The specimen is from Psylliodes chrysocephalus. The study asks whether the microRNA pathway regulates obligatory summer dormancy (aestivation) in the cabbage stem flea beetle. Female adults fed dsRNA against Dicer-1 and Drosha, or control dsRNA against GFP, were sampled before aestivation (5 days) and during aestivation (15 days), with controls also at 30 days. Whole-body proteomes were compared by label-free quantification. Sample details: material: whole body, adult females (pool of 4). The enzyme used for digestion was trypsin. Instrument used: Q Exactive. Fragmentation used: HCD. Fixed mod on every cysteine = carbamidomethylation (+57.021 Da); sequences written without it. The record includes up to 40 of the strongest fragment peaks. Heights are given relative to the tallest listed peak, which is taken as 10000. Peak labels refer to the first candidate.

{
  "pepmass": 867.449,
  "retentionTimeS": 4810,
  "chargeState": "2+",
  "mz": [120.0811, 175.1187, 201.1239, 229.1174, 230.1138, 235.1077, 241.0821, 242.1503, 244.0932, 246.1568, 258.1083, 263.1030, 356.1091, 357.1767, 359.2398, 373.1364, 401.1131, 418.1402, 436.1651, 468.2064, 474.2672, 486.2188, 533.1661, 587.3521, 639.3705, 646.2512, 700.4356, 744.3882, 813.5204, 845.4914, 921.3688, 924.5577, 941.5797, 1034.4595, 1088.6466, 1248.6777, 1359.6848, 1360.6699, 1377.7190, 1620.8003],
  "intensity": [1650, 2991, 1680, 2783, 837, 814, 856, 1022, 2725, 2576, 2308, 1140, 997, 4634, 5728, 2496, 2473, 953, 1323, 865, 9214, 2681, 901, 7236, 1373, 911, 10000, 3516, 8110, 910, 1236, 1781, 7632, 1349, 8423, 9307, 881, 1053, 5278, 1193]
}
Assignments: 120.0811 (imm. F), 175.1187 (y1), 201.1239 (a2), 229.1174 (b2), 230.1138 (int. QE-CO), 242.1503 (int. QL), 244.0932 (int. DQ), 246.1568 (y2), 258.1083 (int. QE), 357.1767 (b3), 359.2398 (y3), 373.1364 (int. DQE), 418.1402 (int. QEC), 436.1651 (int. CFQ), 468.2064 (b4-H2O), 474.2672 (y4), 486.2188 (b4), 533.1661 (int. DQEC), 587.3521 (y5), 646.2512 (b5), 700.4356 (y6), 744.3882 (y12-H2O 2+), 813.5204 (y7), 921.3688 (b7), 924.5577 (y8-NH3), 941.5797 (y8), 1034.4595 (b8), 1088.6466 (y9), 1248.6777 (y10), 1377.7190 (y11), 1620.8003 (y13)
Suggested sequence: IDQECFQLLIDLAR
Confidence: confident, 99%
Share of listed intensity explained: 92%
Backbone bonds with an ion: 13 of 13
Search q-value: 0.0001
Source protein: Glucose-6-phosphate isomerase (PSYICH_LOCUS11552, A0A9P0D3Q4)
Residues: 64-77
Protein's organism: Psylliodes chrysocephalus
Observed mass: 1732.883 Da